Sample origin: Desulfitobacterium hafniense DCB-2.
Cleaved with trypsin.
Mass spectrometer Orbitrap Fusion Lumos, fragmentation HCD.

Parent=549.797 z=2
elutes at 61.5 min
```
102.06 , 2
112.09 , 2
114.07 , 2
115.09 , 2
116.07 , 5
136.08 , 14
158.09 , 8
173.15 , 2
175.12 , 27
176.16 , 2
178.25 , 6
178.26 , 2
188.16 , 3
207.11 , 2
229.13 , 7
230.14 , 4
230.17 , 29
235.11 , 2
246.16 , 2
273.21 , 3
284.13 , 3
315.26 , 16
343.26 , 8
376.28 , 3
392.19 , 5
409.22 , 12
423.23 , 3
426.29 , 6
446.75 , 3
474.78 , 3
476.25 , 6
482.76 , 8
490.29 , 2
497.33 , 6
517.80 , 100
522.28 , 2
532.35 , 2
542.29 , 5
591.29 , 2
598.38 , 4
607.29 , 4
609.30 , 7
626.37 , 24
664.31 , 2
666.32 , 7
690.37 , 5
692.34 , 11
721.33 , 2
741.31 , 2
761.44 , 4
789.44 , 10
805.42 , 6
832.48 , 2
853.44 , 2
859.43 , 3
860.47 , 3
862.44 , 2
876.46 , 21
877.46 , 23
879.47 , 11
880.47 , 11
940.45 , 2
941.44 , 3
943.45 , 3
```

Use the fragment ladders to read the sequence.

Precursor: m/z 549.797; charge: 2+; neutral mass: 1097.579 Da.

For the y series, read from the C-terminus and start from water plus a proton (19.018):
y1 175.12: +156.10 = R
y2 246.16: +71.04 = A
y3 409.22: +163.06 = Y
y5 609.30: +200.08 = a gap (could be A + E, in either order)
Gap between the last y ion and the whole peptide (MH+): 489.29 = a gap (could be L/I + M(+15.99), or P + Y, after taking off the terminal +229.16, in either order)

b series, read from the N-terminus, starting from a proton (1.007):
b1 343.26: +342.25 = L/I with the terminal +229.16
b2 490.29: +147.03 = M(+15.99)
b4 690.37: +200.08 = a gap (could be A + E, in either order)
b5 853.44: +163.07 = Y
Final b -> MH+ less water: 227.14 = a gap (could be A + R, or L/I + N, or Q + V, in either order)

These singly charged ions give only part of the sequence: (tmt)-LM(ox){200.08}YAR. Leu and Ile weigh the same, so both are written L.

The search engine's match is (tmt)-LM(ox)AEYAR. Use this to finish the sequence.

Gap 200.08 -> AE (200.080)
The whole peptide comes to 1097.574 Da, against 1097.579 measured.

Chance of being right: 0.99
Fragment annotation:
  517.80 precursor-CH4SO^2+
  230.17 whole tag
  175.12 y(1)
  626.37 b(4)-CH4SO
  315.26 a(1)
  136.08 imm Y
  409.22 y(3)
  692.34 y(6)-CH4SO
  789.44 b(5)-CH4SO
  343.26 b(1)
  158.09 y(1)-NH3
  609.30 y(5)
  229.13 y(2)-NH3
  497.33 b(3)-CH4SO
  426.29 b(2)-CH4SO
  690.37 b(4)
  392.19 y(3)-NH3
  860.47 b(6)-CH4SO
  112.09 imm R-NH3
  490.29 b(2)
  853.44 b(5)
  246.16 y(2)
  102.06 imm E
  591.29 y(5)-H2O